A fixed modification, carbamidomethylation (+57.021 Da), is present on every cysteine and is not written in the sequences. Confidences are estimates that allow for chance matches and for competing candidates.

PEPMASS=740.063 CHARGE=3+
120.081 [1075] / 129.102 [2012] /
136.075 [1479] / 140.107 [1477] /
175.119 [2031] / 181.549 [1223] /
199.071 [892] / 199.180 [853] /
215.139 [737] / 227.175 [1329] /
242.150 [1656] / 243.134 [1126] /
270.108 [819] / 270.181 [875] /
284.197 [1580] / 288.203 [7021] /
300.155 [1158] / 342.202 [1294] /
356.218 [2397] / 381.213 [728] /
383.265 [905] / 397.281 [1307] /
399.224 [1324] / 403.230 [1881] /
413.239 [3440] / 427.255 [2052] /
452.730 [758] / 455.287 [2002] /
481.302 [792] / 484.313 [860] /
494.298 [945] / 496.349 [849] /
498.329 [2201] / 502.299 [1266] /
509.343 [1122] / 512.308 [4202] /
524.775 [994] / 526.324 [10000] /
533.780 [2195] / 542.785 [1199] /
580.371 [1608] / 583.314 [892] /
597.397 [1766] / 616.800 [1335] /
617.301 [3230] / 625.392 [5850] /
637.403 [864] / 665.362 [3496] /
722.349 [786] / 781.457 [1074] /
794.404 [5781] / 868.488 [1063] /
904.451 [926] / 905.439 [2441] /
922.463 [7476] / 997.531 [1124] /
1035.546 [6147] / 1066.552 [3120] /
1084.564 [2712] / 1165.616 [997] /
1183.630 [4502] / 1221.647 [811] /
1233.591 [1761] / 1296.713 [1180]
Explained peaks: 922.463: y7, 288.203: y2, 1035.546: y8, 794.404: y6, 1183.630: b11, 665.362: y5, 1066.552: b10-H2O, 1084.564: b10, 905.439: y7-NH3, 533.780: b10-H2O 2+, 175.119: y1, 403.230: y3, 242.150: internal IQ, 284.197: internal K(+56.03)V, 136.075: imm(Y), 502.299: y4, 542.785: b10 2+, 1296.713: b12, 997.531: b9, 509.343: b4, 781.457: b7, 868.488: b8, 1165.616: b11-H2O, 904.451: y7-H2O, 583.314: b11-H2O 2+, 637.403: b5, 1221.647: y10, 452.730: y7-H2O 2+
Putative IDs:
* KPK(+56.03)VQSGSESVIQEYVDLR | 90%
Modifications: propionylation on K3
Molecular formula: C97H160N26O33
From protein: Plectin (PLEC, Q15149)
Species: Homo sapiens
Precursor neutral mass: 2217.167 Da
Order taken from the database: K1-V4, S6-G7

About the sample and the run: Species in the dataset: Escherichia coli and Homo sapiens. The study tests whether pre-fixing cells with 4% formaldehyde, optionally followed by Triton X-100 permeabilization, preserves cell structure and improves in situ protein labeling and crosslinking for crosslinking mass spectrometry. These runs are monovalent NHS-ester labeling experiments in A549 lung carcinoma cells, comparing live cells with formaldehyde-fixed and fixed plus permeabilized cells, to measure the percent of the proteome labeled. Recorded for this sample: strain: A549; material: cells; treatment: no fixation; dose: 1 mM labeling reagent; time: 30 min labeling; medium: Ham's F-12K with 10% FBS. The protein sample was treated with trypsin for digestion. Acquired on Orbitrap Eclipse with HCD.